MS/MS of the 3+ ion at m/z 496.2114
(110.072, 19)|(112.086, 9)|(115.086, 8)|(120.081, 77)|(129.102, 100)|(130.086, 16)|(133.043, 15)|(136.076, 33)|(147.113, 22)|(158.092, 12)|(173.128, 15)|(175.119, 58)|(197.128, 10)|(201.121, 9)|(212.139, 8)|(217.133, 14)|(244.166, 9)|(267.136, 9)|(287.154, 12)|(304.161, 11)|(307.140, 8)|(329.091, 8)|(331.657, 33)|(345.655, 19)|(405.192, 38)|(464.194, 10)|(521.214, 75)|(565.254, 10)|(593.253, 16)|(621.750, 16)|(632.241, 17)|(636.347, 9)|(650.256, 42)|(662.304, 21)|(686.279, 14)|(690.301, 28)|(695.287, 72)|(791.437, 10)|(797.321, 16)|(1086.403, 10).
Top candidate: PFRC(cam)EFEGC(cam)ER, probability 99%
Modified residues: carbamidomethylation on C4 and carbamidomethylation on C9
Mass error: -0.4 ppm
Share of listed intensity explained: 60%
Precursor neutral mass: 1485.612 Da
Explained peaks: 120.081 -> imm(F); 521.214 -> y4; 695.287 -> y10^2+; 175.119 -> y1; 650.256 -> y5; 690.301 -> b5; 662.304 -> a5; 345.655 -> b5^2+; 632.241 -> y5-H2O; 621.750 -> y9^2+; 797.321 -> y6; 593.253 -> internal-FRC(cam)E; 133.043 -> imm(C(cam)); 217.133 -> a2; 686.279 -> y10-H2O^2+; 158.092 -> y1-NH3; 304.161 -> y2; 1086.403 -> y8; 464.194 -> y3; 112.086 -> imm(R-NH3); 201.121 -> b3^2+

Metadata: Conditions of this sample: run type: standard. The spectra were recorded with HCD fragmentation. The sample consists of synthetic peptides.